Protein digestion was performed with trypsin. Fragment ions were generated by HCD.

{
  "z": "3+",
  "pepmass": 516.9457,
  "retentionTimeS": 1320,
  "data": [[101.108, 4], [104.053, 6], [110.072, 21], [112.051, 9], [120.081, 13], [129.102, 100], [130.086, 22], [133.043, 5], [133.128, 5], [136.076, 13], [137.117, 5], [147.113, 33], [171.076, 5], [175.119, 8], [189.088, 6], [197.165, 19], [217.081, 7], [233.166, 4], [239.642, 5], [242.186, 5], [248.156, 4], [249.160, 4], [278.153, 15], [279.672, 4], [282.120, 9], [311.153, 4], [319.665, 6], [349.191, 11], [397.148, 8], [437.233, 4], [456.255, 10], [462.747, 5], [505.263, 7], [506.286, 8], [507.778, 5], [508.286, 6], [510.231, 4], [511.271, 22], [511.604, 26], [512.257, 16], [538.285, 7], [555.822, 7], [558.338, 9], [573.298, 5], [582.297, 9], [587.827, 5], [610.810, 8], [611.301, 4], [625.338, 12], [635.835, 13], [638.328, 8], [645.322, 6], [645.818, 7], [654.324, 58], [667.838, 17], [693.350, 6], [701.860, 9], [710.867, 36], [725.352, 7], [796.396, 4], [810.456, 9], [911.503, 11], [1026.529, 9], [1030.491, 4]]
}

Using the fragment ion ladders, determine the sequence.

Neutral mass 1547.815 Da (precursor m/z 516.9457, 3+).

y fragments, read from the C-terminus, starting with one water and one proton (19.018):
y1 147.113: +128.095 = K
y2 278.153: +131.040 = M
y3 349.191: +71.038 = A
y4 512.257: +163.066 = Y
y5 625.338: +113.081 = L/I
y7 810.456: +185.118 = possibly G + K
y8 911.503: +101.047 = T
y9 1026.529: +115.026 = D
Intact peptide (MH+) less the final y ion: 522.29 = a stretch of undetermined residues

The b ions, taken from the N-terminus, build up from a proton (1.007):
b2 242.186: +241.179 = possibly K + L/I
b(n) 638.328: +396.142 = a stretch of undetermined residues
b(n) 796.396: +158.068 = possibly A + S, or G + T

Joining the ladders at b 242.186 and y 1026.529: 281.11 = a stretch of undetermined residues
Joining the ladders at b 796.396 and y 810.456: 57.02 = G
Joining the ladders at b 796.396 and y 625.338: 128.10 = K

Combined: (241.179 Da)(281.11 Da)DTGKLYAMK. These steps give only the mass of each gap. L stands for leucine or isoleucine, which have the same mass.

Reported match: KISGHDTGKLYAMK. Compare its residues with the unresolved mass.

241.179 Da is KI, whose residues add up to 241.179.
281.11 Da is SGH, whose residues add up to 281.112.
The peptide's calculated mass is 1547.813 Da.

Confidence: 99%
Fragment ions: 101.108 a1+, 104.053 M immonium, 110.072 H immonium, 129.102 y1-H2O+, 130.086 y1-NH3+, 136.076 Y immonium, 147.113 y1+, 189.088 int. DT-CO, 217.081 int. DT, 242.186 b2+, 278.153 y2+, 282.120 int. SGH, 311.153 b6-NH3++, 319.665 b6++, 349.191 y3+, 397.148 int. SGHD, 456.255 y8++, 462.747 b9++, 511.271 precursor-NH3+++, 511.604 precursor-NH3+++ iso1, 512.257 y4+, 573.298 y10-H2O++, 582.297 y10++, 610.810 y11++, 625.338 y5+, 638.328 b6+, 645.322 y12-H2O++, 645.818 y12-NH3++, 654.324 y12++, 693.350 b13-NH3++, 701.860 b13++, 710.867 y13++, 796.396 b8+, 810.456 y7+, 911.503 y8+, 1026.529 y9+